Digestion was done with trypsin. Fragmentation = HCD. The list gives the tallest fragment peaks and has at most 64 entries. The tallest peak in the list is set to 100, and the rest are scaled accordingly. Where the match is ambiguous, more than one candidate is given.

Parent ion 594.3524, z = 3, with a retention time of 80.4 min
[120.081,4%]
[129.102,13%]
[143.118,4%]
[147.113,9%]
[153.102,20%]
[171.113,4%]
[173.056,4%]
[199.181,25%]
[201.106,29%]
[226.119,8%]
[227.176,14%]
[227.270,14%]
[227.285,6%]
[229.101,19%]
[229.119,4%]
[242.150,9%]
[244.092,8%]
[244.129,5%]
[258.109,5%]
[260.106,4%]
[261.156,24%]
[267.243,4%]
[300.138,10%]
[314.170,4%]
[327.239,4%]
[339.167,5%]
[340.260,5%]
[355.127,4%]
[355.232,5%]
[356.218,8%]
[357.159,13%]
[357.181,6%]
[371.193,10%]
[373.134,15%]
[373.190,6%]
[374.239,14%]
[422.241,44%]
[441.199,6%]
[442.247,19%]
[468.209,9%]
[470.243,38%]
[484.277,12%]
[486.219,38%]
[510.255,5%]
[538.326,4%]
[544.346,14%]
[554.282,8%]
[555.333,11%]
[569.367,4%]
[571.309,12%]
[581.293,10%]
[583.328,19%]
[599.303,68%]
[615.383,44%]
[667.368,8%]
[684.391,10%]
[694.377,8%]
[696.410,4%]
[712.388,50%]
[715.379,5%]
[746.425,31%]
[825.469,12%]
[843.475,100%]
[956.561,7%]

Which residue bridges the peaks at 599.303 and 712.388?
With a residue mass of 113.084, leucine or isoleucine (L/I) matches the gap of 113.085.

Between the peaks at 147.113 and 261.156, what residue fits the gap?
Observed 114.043, residue mass 114.043, matched to asparagine (N).

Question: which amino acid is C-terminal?
Lysine, K.

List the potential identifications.
IIDGAELLIPMAGLINK (0.90)

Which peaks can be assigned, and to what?
147.113 = y1, 261.156 = y2, 374.239 = y3, 544.346 = y5, 615.383 = y6, 746.425 = y7, 843.475 = y8, 422.241 = y8²⁺, 956.561 = y9, 227.176 = b2, 599.303 = b6, 712.388 = b7, 825.469 = b8, 129.102 = y1-H2O, 244.129 = y2-NH3, 581.293 = b6-H2O, 694.377 = b7-H2O, 199.181 = a2, 571.309 = a6, 684.391 = a7, 143.118 = int. GL-CO, 171.113 = int. GL, 173.056 = int. DG, 201.106 = int. PM-CO, 229.101 = int. PM, 229.119 = int. ID, 242.150 = int. AGL, 244.092 = int. DGA, 258.109 = int. GAE, 260.106 = int. MAG, 300.138 = int. PMA, 314.170 = int. AEL, 340.260 = int. LLI, 355.232 = int. AGLI, 356.218 = int. ELL, 357.159 = int. PMAG, 371.193 = int. GAEL, 373.134 = int. DGAE, 373.190 = int. MAGL, 470.243 = int. PMAGL, 583.328 = int. PMAGLI

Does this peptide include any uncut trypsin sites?
Missed cleavages: none.

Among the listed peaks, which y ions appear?
y1, y2, y3, y5, y6, y7, y8 and y9.

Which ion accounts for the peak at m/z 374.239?
Ion: y3. m/z: 374.239. Corresponds to the last 3 residues (INK), charge 1+.